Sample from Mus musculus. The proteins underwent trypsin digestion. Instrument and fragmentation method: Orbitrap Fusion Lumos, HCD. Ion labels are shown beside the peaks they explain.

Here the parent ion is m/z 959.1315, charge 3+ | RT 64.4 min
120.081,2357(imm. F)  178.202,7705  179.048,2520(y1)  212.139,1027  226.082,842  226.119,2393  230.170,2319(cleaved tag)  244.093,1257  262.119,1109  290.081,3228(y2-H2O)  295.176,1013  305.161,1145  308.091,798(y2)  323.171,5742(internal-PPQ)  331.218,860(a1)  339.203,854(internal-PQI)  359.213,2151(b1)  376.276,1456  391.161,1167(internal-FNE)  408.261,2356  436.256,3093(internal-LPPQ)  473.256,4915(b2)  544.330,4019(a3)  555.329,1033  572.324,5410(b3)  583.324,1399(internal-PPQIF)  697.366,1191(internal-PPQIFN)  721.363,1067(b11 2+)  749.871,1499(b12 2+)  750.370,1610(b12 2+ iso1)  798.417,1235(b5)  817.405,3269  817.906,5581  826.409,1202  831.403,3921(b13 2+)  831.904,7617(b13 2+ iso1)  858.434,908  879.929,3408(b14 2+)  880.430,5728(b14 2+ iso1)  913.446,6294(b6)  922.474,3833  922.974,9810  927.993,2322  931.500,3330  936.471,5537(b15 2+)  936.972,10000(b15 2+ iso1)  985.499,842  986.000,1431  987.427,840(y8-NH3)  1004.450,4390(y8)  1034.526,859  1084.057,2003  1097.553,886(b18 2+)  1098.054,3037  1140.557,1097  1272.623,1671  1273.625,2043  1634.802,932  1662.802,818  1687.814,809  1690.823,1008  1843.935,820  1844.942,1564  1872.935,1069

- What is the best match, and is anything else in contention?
  [TMT6plex]-ENVPEDSRPSTGYPLPPQIFNEC[Carbamidomethyl], 99%

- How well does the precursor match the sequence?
  Using the theoretical m/z of 959.1305, one obtains an error of +1.0 ppm.

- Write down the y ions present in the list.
  y1, y2 and y8.